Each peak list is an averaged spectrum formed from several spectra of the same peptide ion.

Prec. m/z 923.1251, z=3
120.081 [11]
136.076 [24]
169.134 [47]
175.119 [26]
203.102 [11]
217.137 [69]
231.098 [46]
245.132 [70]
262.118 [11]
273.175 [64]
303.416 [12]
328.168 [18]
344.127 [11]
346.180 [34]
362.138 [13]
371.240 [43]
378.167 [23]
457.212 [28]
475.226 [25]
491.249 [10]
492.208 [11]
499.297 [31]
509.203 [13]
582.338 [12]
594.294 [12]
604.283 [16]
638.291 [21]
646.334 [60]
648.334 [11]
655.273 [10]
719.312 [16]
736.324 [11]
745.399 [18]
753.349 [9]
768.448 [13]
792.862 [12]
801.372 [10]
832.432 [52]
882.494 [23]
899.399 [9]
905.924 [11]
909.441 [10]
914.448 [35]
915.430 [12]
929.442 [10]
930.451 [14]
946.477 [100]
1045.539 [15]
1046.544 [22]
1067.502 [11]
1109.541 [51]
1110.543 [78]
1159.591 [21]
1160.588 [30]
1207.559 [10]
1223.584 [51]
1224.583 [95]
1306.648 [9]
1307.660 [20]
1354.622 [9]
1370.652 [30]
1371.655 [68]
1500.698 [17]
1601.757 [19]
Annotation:
y1 +R 175.119
y6 638.291
y9 +GTL 909.441
y11 +GT 1067.502
y3-H2O(2+) 203.102
b3-H2O(2+) 169.134
b8-H2O 929.442
b8-NH3 930.451
immonium Y 136.076
Peptide: LIKEYGNESIYLNYGTGTLGGTM(ox)TR (60%)

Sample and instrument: Biological source: Escherichia coli. Fragmentation used: HCD.